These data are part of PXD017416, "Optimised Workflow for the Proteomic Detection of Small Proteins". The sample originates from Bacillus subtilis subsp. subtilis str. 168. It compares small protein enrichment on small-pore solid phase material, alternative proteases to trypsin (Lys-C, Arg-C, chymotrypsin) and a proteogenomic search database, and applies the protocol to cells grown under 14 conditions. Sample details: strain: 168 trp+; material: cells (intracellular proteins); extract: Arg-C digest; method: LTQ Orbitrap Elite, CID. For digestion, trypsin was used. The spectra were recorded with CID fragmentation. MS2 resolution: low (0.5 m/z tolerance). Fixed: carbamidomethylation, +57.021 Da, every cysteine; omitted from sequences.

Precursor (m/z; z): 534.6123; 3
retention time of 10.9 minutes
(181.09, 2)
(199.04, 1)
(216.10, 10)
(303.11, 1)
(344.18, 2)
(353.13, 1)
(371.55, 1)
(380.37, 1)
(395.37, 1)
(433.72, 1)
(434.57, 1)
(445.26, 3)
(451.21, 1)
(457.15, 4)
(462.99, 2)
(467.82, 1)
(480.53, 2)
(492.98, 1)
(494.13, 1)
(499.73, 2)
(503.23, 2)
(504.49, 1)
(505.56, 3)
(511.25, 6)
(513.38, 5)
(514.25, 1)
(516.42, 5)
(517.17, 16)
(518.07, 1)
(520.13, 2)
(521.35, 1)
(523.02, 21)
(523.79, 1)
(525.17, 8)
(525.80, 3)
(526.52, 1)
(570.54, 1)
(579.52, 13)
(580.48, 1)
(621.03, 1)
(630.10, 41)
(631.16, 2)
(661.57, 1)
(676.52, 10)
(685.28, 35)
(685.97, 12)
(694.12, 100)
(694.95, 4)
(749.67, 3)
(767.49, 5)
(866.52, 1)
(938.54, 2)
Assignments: 216.10 [b2], 344.18 [b3], 445.26 [b4], 579.52 [y10++], 630.10 [y11++], 685.28 [y12-H2O++ or y12-NH3++], 694.12 [y12++]
Candidate peptides:
1) SQQTTPAEQKSLQR (0.99)
Modified residues: none
Elemental formula: C65H112N22O25
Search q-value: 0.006
Protein's organism: Bacillus subtilis
Measured neutral mass: 1600.815 Da